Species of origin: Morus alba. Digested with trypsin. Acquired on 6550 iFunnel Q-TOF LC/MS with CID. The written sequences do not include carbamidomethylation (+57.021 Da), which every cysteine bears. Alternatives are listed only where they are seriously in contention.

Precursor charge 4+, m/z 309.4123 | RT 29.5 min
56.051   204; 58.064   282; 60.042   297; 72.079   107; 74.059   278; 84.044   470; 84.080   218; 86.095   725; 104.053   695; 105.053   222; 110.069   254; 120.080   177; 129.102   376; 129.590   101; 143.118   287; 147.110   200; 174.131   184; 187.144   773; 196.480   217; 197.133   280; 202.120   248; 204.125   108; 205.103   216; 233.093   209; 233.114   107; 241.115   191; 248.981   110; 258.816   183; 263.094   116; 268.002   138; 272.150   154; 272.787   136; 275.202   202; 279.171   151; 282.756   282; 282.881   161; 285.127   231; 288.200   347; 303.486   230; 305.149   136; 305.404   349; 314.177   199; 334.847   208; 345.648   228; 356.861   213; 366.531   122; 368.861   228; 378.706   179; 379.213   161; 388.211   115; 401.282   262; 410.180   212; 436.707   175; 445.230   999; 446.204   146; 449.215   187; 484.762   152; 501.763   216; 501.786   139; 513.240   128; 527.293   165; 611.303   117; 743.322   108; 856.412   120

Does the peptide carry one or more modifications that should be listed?
None to report.

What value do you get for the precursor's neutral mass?
1233.620 Da, found by subtracting 1.00728 from the m/z and multiplying the difference by 4.

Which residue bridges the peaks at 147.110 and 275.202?
Peak-to-peak difference 128.092; matches lysine (K), residue mass 128.095.

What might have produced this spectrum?
MTLDFHTNKK, probability 98%

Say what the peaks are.
* 74.059 = y1++
* 84.080 = immonium K-NH3
* 86.095 = immonium L/I
* 104.053 = immonium M
* 110.069 = immonium H
* 120.080 = immonium F
* 129.102 = y1-H2O
* 147.110 = y1
* 205.103 = a2
* 233.093 = b2
* 258.816 = y6+++
* 275.202 = y2
* 305.149 = precursor-NH3++++
* 314.177 = y5++
* 334.847 = y8+++
* 378.706 = y6-H2O++
* 436.707 = y7-NH3++
* 445.230 = y7++
* 501.763 = y8++
* 513.240 = internal LDFH

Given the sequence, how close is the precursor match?
From the calculated m/z, 309.4117, an error of +2.0 ppm follows.

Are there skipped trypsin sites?
1, on the C-terminal side of K9.

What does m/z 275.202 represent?
Peak m/z 275.202 -> y2: the last 2 residues (KK), charge 1+.